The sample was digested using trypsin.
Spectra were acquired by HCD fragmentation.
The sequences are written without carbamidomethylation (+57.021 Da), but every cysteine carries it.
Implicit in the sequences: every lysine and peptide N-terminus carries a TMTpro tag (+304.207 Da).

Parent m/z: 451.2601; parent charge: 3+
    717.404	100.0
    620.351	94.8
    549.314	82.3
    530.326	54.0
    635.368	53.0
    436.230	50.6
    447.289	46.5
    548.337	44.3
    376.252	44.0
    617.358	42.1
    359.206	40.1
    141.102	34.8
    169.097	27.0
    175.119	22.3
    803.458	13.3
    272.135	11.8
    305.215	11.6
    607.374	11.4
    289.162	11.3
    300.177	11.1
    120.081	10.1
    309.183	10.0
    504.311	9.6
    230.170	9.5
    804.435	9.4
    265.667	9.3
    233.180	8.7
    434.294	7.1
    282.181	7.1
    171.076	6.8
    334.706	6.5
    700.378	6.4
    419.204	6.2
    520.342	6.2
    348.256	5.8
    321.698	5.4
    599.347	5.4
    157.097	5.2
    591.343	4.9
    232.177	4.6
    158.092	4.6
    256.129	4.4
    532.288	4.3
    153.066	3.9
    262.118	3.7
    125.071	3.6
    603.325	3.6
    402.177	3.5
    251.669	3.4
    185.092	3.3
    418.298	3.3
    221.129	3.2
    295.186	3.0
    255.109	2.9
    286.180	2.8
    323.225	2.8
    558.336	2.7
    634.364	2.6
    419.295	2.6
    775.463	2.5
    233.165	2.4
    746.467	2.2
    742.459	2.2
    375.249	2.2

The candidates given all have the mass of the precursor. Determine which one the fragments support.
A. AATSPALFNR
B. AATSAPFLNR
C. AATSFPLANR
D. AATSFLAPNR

A
Ion matches (b and y): 13 for A, 11 for B, 9 for C and 9 for D.

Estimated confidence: almost certain
Labelled peaks: 175.12 (y1 +R); 289.16 (y2 +N); 436.23 (y3 +F); 549.31 (y4 +L); 620.35 (y5 +A); 717.40 (y6 +P); 359.21 (y6^2); 804.44 (y7 +S); 376.25 (b1 +A); 447.29 (b2 +A); 548.34 (b3 +T); 635.37 (b4 +S); 803.46 (b6 +PA); 158.09 (y1-17); 272.14 (y2-17); 419.20 (y3-17); 532.29 (y4-17); 603.33 (y5-17); 700.38 (y6-17); 530.33 (b3-18); 617.36 (b4-18); 348.26 (a1); 419.30 (a2); 520.34 (a3); 607.37 (a4); 775.46 (a6); 141.10 (int(PA-28)); 157.10 (int(SP-28)); 169.10 (int(PA)); 185.09 (int(SP)); 256.13 (int(SPA)); 262.12 (int(FN)); 282.18 (int(PAL)); 120.08 (imm F); 305.22 (whole tag)